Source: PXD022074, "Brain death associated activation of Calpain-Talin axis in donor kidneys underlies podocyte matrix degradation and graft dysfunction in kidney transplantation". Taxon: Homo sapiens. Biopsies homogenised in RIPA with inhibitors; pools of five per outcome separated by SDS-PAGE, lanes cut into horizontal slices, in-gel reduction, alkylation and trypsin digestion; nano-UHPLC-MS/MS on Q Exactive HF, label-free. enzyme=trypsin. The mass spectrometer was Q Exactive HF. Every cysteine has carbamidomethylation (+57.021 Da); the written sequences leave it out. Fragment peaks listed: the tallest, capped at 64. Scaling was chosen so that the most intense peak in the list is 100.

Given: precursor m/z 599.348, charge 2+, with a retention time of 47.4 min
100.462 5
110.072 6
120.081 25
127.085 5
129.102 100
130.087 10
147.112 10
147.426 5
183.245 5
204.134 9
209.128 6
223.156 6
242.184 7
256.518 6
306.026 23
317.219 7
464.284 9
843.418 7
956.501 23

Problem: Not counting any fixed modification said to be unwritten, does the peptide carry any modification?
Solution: Negative.

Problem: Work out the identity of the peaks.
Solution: [(147.11, "y(1)"), (204.13, "y(2)"), (317.22, "y(3)"), (464.28, "y(4)"), (843.42, "y(7)"), (956.50, "y(8)"), (242.18, "b(2)"), (129.10, "y(1)-H2O"), (130.09, "y(1)-NH3"), (120.08, "immonium F")]

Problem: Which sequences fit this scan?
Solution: LKLYSEFLGK, 99%

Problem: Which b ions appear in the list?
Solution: b2.

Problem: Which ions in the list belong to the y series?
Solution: y1, y2, y3, y4, y7 and y8.

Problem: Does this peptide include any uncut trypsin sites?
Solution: The chain stayed uncut after K2, which makes 1.